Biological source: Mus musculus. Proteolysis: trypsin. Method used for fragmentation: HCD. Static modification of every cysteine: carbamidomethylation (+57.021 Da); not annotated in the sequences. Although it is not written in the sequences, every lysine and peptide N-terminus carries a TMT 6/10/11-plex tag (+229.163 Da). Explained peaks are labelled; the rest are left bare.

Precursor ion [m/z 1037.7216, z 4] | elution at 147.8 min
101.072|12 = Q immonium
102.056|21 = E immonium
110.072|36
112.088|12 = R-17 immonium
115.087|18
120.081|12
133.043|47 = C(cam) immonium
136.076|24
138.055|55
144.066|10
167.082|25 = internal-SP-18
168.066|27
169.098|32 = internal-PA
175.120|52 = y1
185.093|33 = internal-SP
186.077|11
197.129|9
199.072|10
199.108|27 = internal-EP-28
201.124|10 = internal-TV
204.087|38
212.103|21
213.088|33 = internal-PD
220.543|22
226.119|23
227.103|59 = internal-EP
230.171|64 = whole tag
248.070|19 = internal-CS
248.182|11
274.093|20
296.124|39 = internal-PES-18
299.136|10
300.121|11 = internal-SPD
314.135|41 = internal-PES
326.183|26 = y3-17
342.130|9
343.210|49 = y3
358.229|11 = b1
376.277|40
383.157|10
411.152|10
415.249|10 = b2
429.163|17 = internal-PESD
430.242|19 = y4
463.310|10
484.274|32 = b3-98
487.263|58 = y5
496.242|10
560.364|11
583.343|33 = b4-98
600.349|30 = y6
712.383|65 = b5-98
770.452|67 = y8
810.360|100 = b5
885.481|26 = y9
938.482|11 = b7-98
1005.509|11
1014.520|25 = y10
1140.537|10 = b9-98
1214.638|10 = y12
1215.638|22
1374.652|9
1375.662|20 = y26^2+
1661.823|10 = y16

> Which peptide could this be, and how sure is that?
QGS[Phospho]VEPESDCSQTVSPDTLCSSLCSLEDGLLGSPAR
ID confidence: 0.99

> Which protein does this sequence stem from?
Protein FAM131A (Fam131a, Q8BWU3), residues 233 to 268.

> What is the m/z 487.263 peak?
The ion at m/z 487.263 is y5, corresponding to the last 5 residues (GSPAR), charge 1+.

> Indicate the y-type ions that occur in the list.
y1, y3, y4, y5, y6, y8, y9, y10, y12, y16 and y26.